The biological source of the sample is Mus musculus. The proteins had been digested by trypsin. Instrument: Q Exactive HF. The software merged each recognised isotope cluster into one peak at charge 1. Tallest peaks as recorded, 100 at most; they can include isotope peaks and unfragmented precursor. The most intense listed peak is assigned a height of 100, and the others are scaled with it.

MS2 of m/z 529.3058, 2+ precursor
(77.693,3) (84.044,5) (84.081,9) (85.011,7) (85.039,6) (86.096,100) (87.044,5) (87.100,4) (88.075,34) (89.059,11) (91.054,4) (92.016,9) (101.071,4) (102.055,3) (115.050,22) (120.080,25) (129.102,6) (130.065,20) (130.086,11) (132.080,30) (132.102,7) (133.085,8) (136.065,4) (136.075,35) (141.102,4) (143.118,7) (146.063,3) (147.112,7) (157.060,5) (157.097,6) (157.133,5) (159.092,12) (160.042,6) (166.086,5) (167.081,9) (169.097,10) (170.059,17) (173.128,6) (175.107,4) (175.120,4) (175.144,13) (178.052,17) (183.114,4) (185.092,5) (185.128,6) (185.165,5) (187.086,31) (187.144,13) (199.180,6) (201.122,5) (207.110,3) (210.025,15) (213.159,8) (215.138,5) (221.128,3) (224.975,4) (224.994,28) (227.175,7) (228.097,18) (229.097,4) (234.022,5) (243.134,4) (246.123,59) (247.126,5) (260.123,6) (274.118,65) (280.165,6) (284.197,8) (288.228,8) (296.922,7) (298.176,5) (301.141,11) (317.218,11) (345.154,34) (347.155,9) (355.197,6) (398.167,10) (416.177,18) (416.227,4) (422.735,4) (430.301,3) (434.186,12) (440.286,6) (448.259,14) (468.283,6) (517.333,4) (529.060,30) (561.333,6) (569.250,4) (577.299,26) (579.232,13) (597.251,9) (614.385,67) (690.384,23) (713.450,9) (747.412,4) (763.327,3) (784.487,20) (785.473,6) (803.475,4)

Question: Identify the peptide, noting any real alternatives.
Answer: SWAVPSLGLK (confident)

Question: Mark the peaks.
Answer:
- imm. K-NH3, 84.08
- imm. L/I, 86.10
- imm. L/I 13C, 87.10
- y1-H2O, 129.10
- y1-NH3, 130.09
- y1, 147.11
- imm. W, 159.09
- a2, 246.12
- a2 13C, 247.13
- b2, 274.12
- internal-PSL-H2O, 280.17
- internal-LGL, 284.20
- internal-PSL, 298.18
- y3, 317.22
- b3, 345.15
- internal-AVPS, 355.20
- y4, 430.30
- internal-PSLGL, 468.28
- y5, 517.33
- y6, 614.39
- y7, 713.45
- y8, 784.49